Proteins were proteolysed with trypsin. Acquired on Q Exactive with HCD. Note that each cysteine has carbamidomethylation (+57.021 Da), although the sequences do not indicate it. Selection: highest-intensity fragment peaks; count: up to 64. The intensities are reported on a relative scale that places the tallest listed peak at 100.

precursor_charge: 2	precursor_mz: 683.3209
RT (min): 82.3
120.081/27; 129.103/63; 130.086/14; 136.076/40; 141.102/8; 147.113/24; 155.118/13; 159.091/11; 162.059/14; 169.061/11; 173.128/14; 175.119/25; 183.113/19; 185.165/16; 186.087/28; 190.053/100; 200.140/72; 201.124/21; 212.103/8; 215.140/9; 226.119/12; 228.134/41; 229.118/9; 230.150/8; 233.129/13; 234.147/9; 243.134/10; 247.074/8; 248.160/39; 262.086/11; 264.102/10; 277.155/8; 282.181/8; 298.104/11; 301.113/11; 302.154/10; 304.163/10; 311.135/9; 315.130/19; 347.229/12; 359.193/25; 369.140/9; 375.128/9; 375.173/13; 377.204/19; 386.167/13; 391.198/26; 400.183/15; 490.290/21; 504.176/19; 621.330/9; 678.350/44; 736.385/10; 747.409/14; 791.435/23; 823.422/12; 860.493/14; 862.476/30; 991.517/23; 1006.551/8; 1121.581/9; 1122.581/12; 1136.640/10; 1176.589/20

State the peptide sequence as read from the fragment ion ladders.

Precursor neutral mass is 1364.627 Da (m/z 683.3209, charge state 2+).

y series, C-terminal end first, starting from the mass of water plus a proton (19.018):
y1 147.113: +128.095 = K
y2 248.160: +101.047 = T
y3 377.204: +129.044 = E
y4 490.290: +113.086 = L/I
y5 621.330: +131.040 = M
y6 678.350: +57.020 = G
y7 791.435: +113.085 = L/I
y8 862.476: +71.041 = A
y9 991.517: +129.041 = E
y11 1176.589: +185.072 = a gap consistent with A + N, or G + Q
Last y ion to whole peptide (MH+): 189.05 = M(+15.99) with the terminal +42.01

b ions, from the N-terminus, starting at a proton (1.007):
b1 190.053: +189.046 = M(+15.99) with the terminal +42.01
b2 247.074: +57.021 = G
b4 504.176: +257.102 = a gap consistent with A + W, or C(+57.02) + P, or E + Q

Across the two ladders, b 247.074 to the complement of y 991.517: 128.05 = Q

Match = [Acetyl]-M[Oxidation]GQEALGMIETK, mass (calc.) = 1364.632 Da. The ladders do not distinguish L from I.

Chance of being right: 99%
Peak labels: 129.103: y1-H2O, 130.086: y1-NH3, 147.113: y1, 162.059: a1, 190.053: b1, 230.150: y2-H2O, 247.074: b2, 248.160: y2, 302.154: int LGM, 311.135: b3-CH4SO, 315.130: int GQE, 359.193: y3-H2O, 377.204: y3, 386.167: int GQEA, 490.290: y4, 504.176: b4, 621.330: y5, 678.350: y6, 791.435: y7, 862.476: y8, 991.517: y9, 1176.589: y11